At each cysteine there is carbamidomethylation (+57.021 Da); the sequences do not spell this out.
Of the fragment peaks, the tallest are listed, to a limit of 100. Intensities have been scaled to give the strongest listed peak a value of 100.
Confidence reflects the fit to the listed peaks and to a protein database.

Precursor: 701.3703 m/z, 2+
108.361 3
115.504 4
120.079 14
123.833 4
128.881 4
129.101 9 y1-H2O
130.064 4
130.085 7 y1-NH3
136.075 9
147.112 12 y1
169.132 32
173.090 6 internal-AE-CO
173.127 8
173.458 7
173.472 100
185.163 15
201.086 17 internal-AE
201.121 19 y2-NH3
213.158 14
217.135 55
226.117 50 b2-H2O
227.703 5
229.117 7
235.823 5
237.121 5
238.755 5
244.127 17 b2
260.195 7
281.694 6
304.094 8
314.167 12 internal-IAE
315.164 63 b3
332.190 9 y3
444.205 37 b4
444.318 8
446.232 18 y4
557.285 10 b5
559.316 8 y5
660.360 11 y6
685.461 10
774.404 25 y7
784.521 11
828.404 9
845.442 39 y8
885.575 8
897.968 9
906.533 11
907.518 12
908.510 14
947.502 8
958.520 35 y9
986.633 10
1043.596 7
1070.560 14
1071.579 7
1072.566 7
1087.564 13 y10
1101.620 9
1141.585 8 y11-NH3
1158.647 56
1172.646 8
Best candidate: [Carbamyl]-SIAELANTLNNAK
Chance of being right: 90%
PTMs: carbamylation on the N-terminus
Mass error: +0.1 ppm
Bond coverage: 10 of 12
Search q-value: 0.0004
Residues whose order the peaks leave open: S1-I2, N11-A12

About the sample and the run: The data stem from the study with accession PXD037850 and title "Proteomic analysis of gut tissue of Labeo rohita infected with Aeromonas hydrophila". Taxonomy: Labeo rohita. Sample conditions: material: intestine tissue; treatment: vehicle (PBS injection); time: 48 hours post infection. The protease used was trypsin. Setup: Orbitrap Fusion, HCD.